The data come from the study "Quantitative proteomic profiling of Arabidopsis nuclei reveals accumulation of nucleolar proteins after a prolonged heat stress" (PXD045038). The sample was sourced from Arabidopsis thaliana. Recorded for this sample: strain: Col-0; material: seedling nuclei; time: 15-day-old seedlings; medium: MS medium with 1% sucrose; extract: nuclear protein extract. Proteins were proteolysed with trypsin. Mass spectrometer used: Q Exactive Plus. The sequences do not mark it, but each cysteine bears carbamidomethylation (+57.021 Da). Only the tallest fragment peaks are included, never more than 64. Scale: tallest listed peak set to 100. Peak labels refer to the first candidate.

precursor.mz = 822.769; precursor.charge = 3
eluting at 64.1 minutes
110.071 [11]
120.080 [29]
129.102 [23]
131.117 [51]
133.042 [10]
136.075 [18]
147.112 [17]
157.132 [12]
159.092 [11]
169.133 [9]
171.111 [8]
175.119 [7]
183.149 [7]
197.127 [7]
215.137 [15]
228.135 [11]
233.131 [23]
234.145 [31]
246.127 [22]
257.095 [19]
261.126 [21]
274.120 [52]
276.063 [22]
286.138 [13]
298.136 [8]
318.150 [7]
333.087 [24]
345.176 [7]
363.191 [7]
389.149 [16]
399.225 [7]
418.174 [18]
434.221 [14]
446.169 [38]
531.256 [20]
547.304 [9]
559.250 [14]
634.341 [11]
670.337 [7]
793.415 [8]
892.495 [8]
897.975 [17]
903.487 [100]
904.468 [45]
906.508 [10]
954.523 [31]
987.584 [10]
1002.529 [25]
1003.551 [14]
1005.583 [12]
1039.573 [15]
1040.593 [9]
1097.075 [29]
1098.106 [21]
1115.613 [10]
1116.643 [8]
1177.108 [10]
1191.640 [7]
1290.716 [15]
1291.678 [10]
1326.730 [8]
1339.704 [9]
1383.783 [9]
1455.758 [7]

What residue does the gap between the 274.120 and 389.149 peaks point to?
The spacing of 115.029 matches aspartate (D), whose residue mass is 115.027.

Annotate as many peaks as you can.
immonium H	110.071
y1-H2O	129.102
immonium C(cam)	133.042
y1	147.112
VP-CO internal	169.133
GI internal	171.111
VP internal	197.127
LN internal	228.135
y2	234.145
a2	246.127
b2	274.120
CD internal	276.063
DGI internal	286.138
CDG internal	333.087
y3-H2O	345.176
y3	363.191
b3	389.149
DGIL internal	399.225
a4	418.174
y4	434.221
b4	446.169
a5	531.256
y5	547.304
b5	559.250
y6	634.341
y17++	897.975
y9	903.487
y18++	954.523
y10	1002.529
y20++	1039.573
y21++	1097.075
y11	1115.613
y22++	1177.108
y13	1339.704

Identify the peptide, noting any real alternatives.
ICDGILNLLDSHLVPTASLAESK
Certainty: 0.99
Alternatives: none

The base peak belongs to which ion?
The peak at m/z 903.487 is y9: the last 9 residues (PTASLAESK), charge 1+.

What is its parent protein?
14-3-3-like protein GF14 nu (GRF7, Q96300), residues 99 to 121.

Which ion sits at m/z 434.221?
It is y4 at m/z 434.221: the last 4 residues (AESK), charge 1+.

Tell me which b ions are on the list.
b2, b3, b4 and b5.